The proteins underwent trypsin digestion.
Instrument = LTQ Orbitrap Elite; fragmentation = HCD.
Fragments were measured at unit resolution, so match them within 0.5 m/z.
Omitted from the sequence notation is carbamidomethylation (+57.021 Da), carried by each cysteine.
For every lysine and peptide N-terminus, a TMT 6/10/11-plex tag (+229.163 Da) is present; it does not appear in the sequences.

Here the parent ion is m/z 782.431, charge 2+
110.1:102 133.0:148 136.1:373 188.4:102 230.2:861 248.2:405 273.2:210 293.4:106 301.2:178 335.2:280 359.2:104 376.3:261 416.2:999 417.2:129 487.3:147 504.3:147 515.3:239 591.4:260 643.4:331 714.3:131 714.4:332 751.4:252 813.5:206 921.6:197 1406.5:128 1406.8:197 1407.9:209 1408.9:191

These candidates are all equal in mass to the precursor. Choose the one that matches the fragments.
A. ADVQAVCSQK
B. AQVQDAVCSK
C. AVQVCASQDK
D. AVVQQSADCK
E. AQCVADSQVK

Option A. Ion types: b and y; matched: 11 for A, 2 for B, 2 for C, 2 for D and 2 for E.

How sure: secure, 99%
Fragment ions: 273.2 is a1, 301.2 is b1, 359.2 is y1-NH3, 376.3 is y1, 416.2 is b2, 417.2 is b2 M+1, 487.3 is a3 or y2-NH3, 504.3 is y2, 515.3 is b3, 591.4 is y3, 643.4 is b4, 714.4 is b5, 751.4 is y4, 813.5 is b6, 921.6 is y6